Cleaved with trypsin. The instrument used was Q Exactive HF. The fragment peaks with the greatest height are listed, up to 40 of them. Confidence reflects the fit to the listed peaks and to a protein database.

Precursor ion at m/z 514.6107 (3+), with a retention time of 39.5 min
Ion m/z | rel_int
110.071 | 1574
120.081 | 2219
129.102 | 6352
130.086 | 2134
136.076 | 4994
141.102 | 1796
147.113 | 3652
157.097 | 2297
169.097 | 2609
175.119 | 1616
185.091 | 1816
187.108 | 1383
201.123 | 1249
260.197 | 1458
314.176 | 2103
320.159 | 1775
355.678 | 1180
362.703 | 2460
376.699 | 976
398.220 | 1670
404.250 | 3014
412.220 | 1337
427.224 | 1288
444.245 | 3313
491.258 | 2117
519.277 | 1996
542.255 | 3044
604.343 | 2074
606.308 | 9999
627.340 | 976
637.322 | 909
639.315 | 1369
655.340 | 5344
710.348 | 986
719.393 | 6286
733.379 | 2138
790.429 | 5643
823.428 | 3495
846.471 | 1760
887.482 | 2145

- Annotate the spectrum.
  147.113 [y1 +K], 260.197 [y2 +I], 404.250 [y4 +GS], 519.277 [y5 +D], 606.308 [y6 +S], 719.393 [y7 +L], 790.429 [y8 +A], 887.482 [y9 +P], 444.245 [y9^2], 185.091 [b2 +SP], 542.255 [b5 +NKD], 655.340 [b6 +I], 376.699 [b7^2 +P], 823.428 [b8 +A], 412.220 [b8^2], 129.102 [y1-H2O], 130.086 [y1-NH3], 157.097 [a2], 141.102 [internal-PA-CO], 169.097 [internal-PA], 201.123 [internal-LS]

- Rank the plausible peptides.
  SPNKDIPALSDGSIK [99%]

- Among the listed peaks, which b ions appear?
  b2, b5, b6, b7 and b8.

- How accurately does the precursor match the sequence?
  +0.4 ppm, based on a calculated m/z of 514.6105.

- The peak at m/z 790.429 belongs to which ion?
  It is y8 at m/z 790.429: the last 8 residues (ALSDGSIK), charge 1+.

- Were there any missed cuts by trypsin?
  missed=1; after K4.